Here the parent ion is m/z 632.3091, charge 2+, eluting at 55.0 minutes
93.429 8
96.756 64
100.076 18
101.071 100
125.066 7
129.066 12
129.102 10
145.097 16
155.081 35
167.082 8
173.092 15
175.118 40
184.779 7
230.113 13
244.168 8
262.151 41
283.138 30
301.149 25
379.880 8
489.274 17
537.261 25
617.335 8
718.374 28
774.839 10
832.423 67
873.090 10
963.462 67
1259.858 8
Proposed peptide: ATQMNTQNLSR (99%)
PTMs: none
Elemental formula: C49H86N18O19S
Theoretical neutral mass: 1262.6037 Da
Error: -0.1 ppm
Matched intensity: 75%
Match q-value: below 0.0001
From protein: Dynamin-like GTPase OPA1, mitochondrial (TRIADDRAFT_27324, B3RZ80)
Precursor neutral mass: 1262.604 Da
Ions assigned: 101.071 is imm(Q), 145.097 is a2, 155.081 is b2-H2O, 173.092 is b2, 175.118 is y1, 230.113 is internal-TQ, 262.151 is y2, 283.138 is b3-H2O, 301.149 is b3, 489.274 is y4, 537.261 is y9-H2O²⁺, 617.335 is y5, 718.374 is y6, 832.423 is y7, 963.462 is y8

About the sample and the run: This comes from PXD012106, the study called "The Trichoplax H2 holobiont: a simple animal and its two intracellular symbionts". The specimen is from Trichoplax sp. H2. Conditions of this sample: material: whole animals. The digesting enzyme was trypsin. Spectra were recorded on Q Exactive using HCD fragmentation.